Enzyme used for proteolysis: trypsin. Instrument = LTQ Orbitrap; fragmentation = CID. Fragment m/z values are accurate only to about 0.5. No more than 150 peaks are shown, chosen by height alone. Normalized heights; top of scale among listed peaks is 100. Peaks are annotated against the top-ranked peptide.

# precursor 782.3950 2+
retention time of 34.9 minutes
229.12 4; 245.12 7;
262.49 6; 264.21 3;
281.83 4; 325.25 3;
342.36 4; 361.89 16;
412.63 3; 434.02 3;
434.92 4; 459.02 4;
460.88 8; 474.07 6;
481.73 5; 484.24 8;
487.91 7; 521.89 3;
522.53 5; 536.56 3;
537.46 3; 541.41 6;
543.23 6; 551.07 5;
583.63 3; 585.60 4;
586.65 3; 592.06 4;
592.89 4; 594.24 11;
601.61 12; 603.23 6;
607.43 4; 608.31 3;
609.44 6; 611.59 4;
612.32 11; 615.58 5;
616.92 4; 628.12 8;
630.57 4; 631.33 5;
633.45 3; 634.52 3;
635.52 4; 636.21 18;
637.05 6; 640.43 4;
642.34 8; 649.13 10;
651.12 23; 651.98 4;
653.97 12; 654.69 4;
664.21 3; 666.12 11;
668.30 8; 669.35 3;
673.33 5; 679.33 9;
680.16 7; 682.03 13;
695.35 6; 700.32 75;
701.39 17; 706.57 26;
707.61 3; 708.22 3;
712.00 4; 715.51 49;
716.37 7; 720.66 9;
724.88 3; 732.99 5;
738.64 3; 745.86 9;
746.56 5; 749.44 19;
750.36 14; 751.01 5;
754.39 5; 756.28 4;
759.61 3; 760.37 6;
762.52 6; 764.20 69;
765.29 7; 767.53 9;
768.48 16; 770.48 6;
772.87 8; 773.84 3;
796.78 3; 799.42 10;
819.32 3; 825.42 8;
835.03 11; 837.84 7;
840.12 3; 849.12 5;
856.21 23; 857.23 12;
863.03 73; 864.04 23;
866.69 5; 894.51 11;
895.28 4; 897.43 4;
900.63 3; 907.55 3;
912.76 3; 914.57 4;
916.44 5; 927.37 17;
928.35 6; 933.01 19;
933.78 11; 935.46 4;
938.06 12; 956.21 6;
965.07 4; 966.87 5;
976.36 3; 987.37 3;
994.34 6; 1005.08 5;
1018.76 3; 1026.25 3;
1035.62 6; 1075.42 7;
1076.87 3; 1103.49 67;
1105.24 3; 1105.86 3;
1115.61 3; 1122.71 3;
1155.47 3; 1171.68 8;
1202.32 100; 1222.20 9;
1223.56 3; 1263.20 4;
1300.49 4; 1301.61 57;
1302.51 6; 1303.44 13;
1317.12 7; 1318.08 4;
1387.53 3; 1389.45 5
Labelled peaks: 612.32 = y(6)-H2O, 1171.68 = y(11)-H2O
Candidate sequences:
- GM(ox)GLLC(cam)SQAAAQGKR, probability 90%
Mods: oxidation on M2 and carbamidomethylation on C6
Calculated monoisotopic mass: 1562.7657 Da
Mass error: +6.2 ppm
Residues whose order the peaks leave open: G1-R15